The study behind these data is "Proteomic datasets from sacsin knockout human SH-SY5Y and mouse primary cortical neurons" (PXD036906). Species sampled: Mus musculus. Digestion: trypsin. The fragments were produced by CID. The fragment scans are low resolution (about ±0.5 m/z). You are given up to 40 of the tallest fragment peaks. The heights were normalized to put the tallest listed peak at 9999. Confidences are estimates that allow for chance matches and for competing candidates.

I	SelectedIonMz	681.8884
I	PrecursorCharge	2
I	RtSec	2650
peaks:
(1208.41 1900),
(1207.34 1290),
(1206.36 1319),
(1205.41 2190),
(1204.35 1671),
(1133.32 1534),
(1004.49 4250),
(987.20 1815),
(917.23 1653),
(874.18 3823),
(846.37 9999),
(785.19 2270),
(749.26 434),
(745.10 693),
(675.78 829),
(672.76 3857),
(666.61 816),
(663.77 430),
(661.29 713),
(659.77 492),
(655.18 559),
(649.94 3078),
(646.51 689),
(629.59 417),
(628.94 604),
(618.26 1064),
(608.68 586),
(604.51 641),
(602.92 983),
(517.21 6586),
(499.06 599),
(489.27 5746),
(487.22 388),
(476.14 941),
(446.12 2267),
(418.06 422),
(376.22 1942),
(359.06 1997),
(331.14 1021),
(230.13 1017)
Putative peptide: (tmt)-ESAPMELK(tmt) (prob. 99%)
PTMs: a TMT 6/10/11-plex tag on the N-terminus and a TMT 6/10/11-plex tag on K8
Chemical formula: C54[13C]8H105N11[15N]2O18S
Calculated monoisotopic mass: 1361.7630 Da
Error: -0.6 ppm
Taxon: Mus musculus
Order not shown by the fragments: none
Peak identities: a1+ 331.14, b1+ 359.06, y1+ 376.22, a2+ 418.06, b2+ 446.12, y2+ 489.27, b3-H2O+ 499.06, b3+ 517.21, y3+ 618.26, precursor-H2O++ 672.76, y4+ 749.26, y5+ 846.37, b6+ 874.18, y7+ 1004.49